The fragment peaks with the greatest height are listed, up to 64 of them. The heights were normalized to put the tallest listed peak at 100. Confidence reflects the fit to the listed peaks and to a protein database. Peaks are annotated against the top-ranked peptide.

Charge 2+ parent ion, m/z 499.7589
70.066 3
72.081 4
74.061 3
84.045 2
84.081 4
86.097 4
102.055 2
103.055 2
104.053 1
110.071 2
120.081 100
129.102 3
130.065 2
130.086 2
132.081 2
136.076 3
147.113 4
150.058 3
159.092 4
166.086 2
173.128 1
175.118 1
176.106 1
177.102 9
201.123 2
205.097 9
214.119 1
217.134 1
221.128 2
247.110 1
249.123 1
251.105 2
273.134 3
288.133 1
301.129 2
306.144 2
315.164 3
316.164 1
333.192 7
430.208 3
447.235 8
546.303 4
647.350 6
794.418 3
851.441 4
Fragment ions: V immonium (72.081) | T immonium (74.061) | K-NH3 immonium (84.081) | F immonium (120.081) | y1-H2O (129.102) | y1-NH3 (130.086) | y1 (147.113) | W immonium (159.092) | internal TV-CO (173.128) | a2 (177.102) | internal TV (201.123) | b2 (205.097) | internal VN (214.119) | internal FT-CO (221.128) | internal FT (249.123) | internal NW-CO (273.134) | internal GFT-H2O (288.133) | internal NW (301.129) | internal GFT (306.144) | internal TVN (315.164) | y2-NH3 (316.164) | y2 (333.192) | y3-NH3 (430.208) | y3 (447.235) | y4 (546.303) | y5 (647.350) | y6 (794.418) | y7 (851.441)
Proposed sequence: FGFTVNWK
Estimated probability: 99%
Modified residues: none
Chemical formula: C50H67N11O11
Theoretical neutral mass: 997.5022 Da
Precursor error: +1.1 ppm
Backbone bonds with an ion: 7 of 7
Termini: one end was not made by the enzyme
Order not shown by the fragments: none

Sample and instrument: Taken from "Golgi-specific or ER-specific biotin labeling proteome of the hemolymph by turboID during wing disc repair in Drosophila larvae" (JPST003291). Organism of origin: Drosophila melanogaster. Larval hemolymph was collected; biotinylated proteins were captured on NeutrAvidin beads, trypsin-digested and desalted on SDB tips. Peptides ran on EASY-nLC 1200 with a C18 nano column and Q Exactive in data-dependent mode, with label-free quantification. Sample details: material: larval hemolymph; genotype: fat body Mgat2-V5-TurboID (Golgi-targeted); treatment: wing disc ablation. Peptides were generated by digestion with trypsin. Instrument and fragmentation method: Q Exactive, HCD.